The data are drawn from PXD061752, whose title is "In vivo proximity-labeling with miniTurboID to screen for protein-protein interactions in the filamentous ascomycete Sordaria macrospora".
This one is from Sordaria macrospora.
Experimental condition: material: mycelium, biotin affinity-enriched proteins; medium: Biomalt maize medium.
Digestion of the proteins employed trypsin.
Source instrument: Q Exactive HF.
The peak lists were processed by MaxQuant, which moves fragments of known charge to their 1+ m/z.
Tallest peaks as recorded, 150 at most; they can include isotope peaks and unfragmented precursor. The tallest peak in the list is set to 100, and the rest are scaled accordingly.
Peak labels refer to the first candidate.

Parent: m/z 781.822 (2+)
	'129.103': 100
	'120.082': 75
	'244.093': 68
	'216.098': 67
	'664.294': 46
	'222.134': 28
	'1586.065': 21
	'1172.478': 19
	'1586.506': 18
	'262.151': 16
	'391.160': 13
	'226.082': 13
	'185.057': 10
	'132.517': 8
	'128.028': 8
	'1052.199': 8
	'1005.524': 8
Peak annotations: {"262.151": "y(2)", "664.294": "y(6)", "1172.478": "y(11)", "244.093": "b(2)", "391.160": "b(3)", "226.082": "b(2)-H2O", "216.098": "a(2)", "120.082": "immonium F"}
Sequence: NEFGSSNYGSEESR
Confidence: 0.90
Modified residues: none; Chemical formula: C63H91N19O28; Explained intensity: 60%; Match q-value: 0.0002; Measured neutral mass: 1561.629 Da